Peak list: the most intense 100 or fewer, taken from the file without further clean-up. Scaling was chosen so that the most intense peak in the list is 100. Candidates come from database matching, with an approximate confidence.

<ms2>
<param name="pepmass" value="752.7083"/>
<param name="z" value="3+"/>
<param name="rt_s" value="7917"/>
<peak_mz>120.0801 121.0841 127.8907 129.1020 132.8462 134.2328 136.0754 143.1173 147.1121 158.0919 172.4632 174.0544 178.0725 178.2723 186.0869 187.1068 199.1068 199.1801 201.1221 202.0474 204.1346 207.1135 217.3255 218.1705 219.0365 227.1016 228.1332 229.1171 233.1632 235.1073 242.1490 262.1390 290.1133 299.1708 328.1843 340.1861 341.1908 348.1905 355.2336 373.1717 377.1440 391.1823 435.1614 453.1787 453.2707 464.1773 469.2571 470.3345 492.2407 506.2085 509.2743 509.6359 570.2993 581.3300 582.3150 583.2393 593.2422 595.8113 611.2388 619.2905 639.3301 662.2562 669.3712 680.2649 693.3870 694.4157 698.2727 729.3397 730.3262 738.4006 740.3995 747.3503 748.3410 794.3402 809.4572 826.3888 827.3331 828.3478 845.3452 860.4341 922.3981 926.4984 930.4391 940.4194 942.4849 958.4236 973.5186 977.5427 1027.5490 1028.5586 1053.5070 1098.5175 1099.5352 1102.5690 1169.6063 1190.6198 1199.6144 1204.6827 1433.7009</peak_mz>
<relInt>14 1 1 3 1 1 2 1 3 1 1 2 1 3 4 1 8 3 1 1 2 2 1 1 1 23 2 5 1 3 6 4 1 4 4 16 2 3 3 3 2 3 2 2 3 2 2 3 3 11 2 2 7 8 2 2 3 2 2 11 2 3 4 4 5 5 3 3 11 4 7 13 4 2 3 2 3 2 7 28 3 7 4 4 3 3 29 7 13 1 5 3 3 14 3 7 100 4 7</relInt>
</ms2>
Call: FSSAW(diox)SFLVPEILQIDEDK
P(correct): 0.85
Chemical formula: C104H154N22O34
Calculated mass: 2255.0998 Da
Precursor mass error: +1.5 ppm
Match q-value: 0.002
Species: Staphylococcus aureus
Precursor neutral mass: 2255.103 Da
Stretches of unproven order: F1-S2, S3-W5
Matched peaks: 147.1121 y1+ | 262.1390 y2+ | 391.1823 y3+ | 506.2085 y4+ | 619.2905 y5+ | 747.3503 y6+ | 860.4341 y7+ | 973.5186 y8+ | 1102.5690 y9+ | 1199.6144 y10+ | 235.1073 b2+ | 611.2388 b5+ | 698.2727 b6+ | 845.3452 b7+ | 958.4236 b8+ | 129.1020 y1-H2O+ | 373.1717 y3-H2O+ | 729.3397 y6-H2O+ | 730.3262 y6-NH3+ | 680.2649 b6-H2O+ | 827.3331 b7-H2O+ | 940.4194 b8-H2O+ | 207.1135 a2+ | 930.4391 a8+ | 199.1068 int(PE-CO) | 201.1221 int(ID-CO) | 227.1016 int(PE) | 229.1171 int(ID) | 242.1490 int(LQ) | 290.1133 int(AW(diox)) | 340.1861 int(PEI) | 348.1905 int(SFL) | 355.2336 int(ILQ) | 377.1440 int(SAW(diox)) | 453.1787 int(W(diox)SF) | 453.2707 int(PEIL) | 464.1773 int(SSAW(diox)) | 581.3300 int(PEILQ) | 694.4157 int(PEILQI) | 120.0801 immonium F | 121.0841 immonium F iso1 | 341.1908 int(PEI) iso1

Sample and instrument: The biological material was derived from Staphylococcus aureus. Protein cleavage by trypsin. Measured on Orbitrap Fusion Lumos.